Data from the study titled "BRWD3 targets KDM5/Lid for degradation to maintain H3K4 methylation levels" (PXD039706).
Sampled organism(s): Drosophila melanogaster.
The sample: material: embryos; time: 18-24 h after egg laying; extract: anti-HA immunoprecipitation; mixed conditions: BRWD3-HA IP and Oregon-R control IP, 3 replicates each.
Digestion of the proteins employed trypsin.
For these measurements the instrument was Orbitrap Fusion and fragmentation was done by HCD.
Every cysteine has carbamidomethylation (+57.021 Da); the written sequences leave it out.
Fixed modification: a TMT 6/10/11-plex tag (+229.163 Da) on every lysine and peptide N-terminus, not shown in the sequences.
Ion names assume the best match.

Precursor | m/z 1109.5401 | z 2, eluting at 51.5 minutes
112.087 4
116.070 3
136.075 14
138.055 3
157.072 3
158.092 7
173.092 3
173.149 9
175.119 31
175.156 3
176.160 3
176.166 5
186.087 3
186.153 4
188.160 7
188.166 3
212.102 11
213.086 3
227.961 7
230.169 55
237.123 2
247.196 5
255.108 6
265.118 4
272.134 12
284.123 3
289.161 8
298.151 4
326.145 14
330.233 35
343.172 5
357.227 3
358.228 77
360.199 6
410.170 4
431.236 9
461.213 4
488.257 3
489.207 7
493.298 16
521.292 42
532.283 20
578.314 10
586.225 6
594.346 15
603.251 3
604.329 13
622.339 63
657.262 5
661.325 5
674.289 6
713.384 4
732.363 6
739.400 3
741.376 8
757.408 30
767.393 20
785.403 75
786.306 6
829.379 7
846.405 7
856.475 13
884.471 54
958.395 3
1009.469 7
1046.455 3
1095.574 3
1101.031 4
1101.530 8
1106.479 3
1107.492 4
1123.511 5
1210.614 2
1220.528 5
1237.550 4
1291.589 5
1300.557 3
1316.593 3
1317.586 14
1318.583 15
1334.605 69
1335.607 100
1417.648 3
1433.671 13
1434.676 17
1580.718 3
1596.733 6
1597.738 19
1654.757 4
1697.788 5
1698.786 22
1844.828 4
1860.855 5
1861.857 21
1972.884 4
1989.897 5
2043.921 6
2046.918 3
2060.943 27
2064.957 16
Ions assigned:
mz,ion
1335.607,y12 iso1
358.228,b1
785.403,b4
1334.605,y12
622.339,b3
230.169,intact tag
884.471,b5
521.292,b2
330.233,a1
175.119,y1
757.408,a4
532.283,y5
767.393,b4-H2O
1434.676,y13 iso1
493.298,a2
1318.583,y12-NH3 iso1
594.346,a3
1317.586,y12-NH3
326.145,internal PNN
136.075,imm(Y)
1433.671,y13
604.329,b3-H2O
856.475,a5
272.134,y2-NH3
212.102,internal PN
431.236,y4
1101.530,prec-NH3^2+ iso1
289.161,y2
489.207,internal PNNY
158.092,y1-NH3
829.379,y8-NH3
846.405,y8
1009.469,y9
674.289,internal PNNYNA
1596.733,y14
732.363,y7
360.199,y3
1123.511,y10
343.172,y3-NH3
1220.528,y11-NH3
1697.788,y15
661.325,y6
1860.855,y16
1237.550,y11
112.087,imm(R-NH3)
265.118,internal YT
1101.031,prec-NH3^2+
186.087,internal NA
1095.574,b7
173.092,internal TA
603.251,internal PNNYN
1316.593,y12-H2O
1106.479,y10-NH3
237.123,internal YT-CO
Candidate sequences:
1) QYTYVPNNYNAETAANR - 99%
PTMs: only the fixed ones
Molecular formula: C94[13C]4H145N26[15N]O32
Calculated mass: 2217.0653 Da
Backbone bonds with an ion: 16 of 16
Source protein: Isoform Larval muscle of Alpha-actinin, sarcomeric (Actn, P18091-3)
Residues: 270-286
Precursor neutral mass: 2217.066 Da
Order not fixed by the main ion series: none